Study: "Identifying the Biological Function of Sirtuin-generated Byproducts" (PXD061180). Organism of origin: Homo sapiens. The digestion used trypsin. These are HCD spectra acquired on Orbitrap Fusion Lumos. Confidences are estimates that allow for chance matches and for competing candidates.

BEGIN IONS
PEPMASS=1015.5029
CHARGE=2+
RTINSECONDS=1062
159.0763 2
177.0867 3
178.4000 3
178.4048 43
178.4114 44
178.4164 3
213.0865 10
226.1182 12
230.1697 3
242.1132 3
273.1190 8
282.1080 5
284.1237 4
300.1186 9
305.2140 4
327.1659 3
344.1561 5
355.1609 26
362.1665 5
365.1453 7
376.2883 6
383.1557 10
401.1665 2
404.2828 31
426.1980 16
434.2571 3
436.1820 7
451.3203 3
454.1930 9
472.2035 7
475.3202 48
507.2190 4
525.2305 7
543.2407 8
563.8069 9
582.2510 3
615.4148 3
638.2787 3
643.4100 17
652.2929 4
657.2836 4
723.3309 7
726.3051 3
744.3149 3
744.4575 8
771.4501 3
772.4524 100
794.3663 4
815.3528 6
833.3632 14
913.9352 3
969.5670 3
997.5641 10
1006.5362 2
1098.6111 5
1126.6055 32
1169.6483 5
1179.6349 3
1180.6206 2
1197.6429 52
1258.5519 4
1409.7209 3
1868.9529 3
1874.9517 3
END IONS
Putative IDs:
* [+304.2071]-VAPAEPQEAPDSTAAGGSA: 99%
Modifications: a TMTpro tag on the N-terminus; Monoisotopic mass: 2028.9925 Da; Intensity explained: 71%; Backbone bonds with an ion: 10 of 18; Neutral mass: 2028.991 Da; Termini: one end was not made by the enzyme; Order not shown by the fragments: P3-A4, P6-Q7, P10-D11, S12-A14, A15-G17, S18-A19
Labelled peaks: 177.09 (y2 +SA), 362.17 (y5 +AGG), 833.36 (y10), 1258.55 (y14), 404.28 (b1 +[+304.2071]-V), 475.32 (b2 +A), 643.41 (b4 +PA), 772.45 (b5 +E), 997.56 (b7 +PQ), 1126.61 (b8 +E), 1197.64 (b9 +A), 1409.72 (b11 +PD), 159.08 (y2-H2O), 273.12 (y4-H2O), 344.16 (y5-H2O), 815.35 (y10-H2O), 1179.63 (b9-H2O), 1180.62 (b9-NH3), 376.29 (a1), 615.41 (a4), 744.46 (a5), 969.57 (a7), 1098.61 (a8), 1169.65 (a9), 213.09 (internal-PD), 226.12 (internal-PQ), 282.11 (internal-PDS-H2O), 284.12 (internal-APD), 300.12 (internal-PDS), 355.16 (internal-EPQ), 401.17 (internal-PDST), 426.20 (internal-AEPQ), 472.20 (internal-PDSTA), 543.24 (internal-PDSTAA), 638.28 (internal-PQEAPD), 652.29 (internal-PAEPQE), 305.21 (cleaved tag)